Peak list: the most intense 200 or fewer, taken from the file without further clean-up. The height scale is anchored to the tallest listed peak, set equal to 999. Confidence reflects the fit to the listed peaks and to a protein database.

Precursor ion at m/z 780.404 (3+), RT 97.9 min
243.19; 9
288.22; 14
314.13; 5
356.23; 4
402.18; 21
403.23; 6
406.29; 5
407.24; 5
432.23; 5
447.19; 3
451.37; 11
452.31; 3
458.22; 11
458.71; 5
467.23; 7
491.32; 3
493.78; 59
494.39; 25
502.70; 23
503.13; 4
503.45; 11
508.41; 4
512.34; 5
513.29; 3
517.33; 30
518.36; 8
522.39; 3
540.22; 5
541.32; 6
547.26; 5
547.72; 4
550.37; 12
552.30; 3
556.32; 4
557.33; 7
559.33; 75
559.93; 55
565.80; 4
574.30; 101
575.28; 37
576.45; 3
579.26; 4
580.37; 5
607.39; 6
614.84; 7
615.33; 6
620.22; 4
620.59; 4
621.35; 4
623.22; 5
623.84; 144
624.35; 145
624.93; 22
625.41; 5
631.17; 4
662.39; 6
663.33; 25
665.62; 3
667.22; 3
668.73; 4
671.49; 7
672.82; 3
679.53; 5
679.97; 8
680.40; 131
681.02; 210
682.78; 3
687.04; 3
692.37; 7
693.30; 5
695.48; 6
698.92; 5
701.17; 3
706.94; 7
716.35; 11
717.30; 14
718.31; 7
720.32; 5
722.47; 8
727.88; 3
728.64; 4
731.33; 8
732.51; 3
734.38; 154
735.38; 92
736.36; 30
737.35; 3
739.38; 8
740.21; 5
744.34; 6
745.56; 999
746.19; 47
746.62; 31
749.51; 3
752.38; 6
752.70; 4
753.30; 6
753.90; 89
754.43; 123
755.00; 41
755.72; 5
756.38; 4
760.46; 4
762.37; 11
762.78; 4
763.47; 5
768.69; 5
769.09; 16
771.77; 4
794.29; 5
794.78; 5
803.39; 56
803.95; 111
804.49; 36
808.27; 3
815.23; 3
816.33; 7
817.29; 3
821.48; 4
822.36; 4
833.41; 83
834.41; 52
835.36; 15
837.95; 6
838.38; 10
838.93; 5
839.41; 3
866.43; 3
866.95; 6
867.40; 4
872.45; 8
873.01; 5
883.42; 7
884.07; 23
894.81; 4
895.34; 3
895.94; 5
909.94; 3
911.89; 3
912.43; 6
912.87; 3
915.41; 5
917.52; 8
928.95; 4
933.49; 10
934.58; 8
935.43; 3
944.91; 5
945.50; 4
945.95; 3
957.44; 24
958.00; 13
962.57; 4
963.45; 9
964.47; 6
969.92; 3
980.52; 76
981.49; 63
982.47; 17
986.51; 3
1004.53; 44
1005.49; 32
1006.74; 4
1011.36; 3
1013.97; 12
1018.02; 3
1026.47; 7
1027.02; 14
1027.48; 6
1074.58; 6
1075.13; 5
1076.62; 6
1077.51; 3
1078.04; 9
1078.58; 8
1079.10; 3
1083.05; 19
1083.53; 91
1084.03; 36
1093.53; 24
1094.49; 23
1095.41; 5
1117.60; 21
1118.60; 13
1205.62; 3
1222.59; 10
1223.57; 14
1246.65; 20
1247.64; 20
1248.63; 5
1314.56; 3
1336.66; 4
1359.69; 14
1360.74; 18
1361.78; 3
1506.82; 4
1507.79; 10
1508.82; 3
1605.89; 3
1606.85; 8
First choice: [TMTpro]-SLDDPTALELFVC[Carbamidomethyl]GDNLR - 99%
Monoisotopic mass: 2338.1800 Da; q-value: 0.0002; Neutral mass: 2338.190 Da; Stretches of unproven order: S1-A7, N16-L17
Identified fragments:
y3: 402.18
y3 13C: 403.23
y4: 517.33
y4 13C: 518.36
b8^2: 559.33
y5: 574.30
y5 13C: 575.28
b9^2: 623.84
b10^2: 680.40
y6: 734.38
b11^2: 753.90
y7: 833.41
y7 13C: 834.41
y8: 980.52
b7: 1004.53
b7 13C: 1005.49
b17^2: 1083.53
y9: 1093.53
b8: 1117.60
b8 13C: 1118.60

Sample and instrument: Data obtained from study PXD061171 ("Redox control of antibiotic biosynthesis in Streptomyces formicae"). Sample from Streptomyces formicae. Conditions of this sample: material: whole-cell biomass; medium: SFM agar; time: 5 days growth. The proteins had been digested by trypsin. Note that the data were acquired on Orbitrap Eclipse with CID fragmentation. Fragment m/z values are accurate only to about 0.5.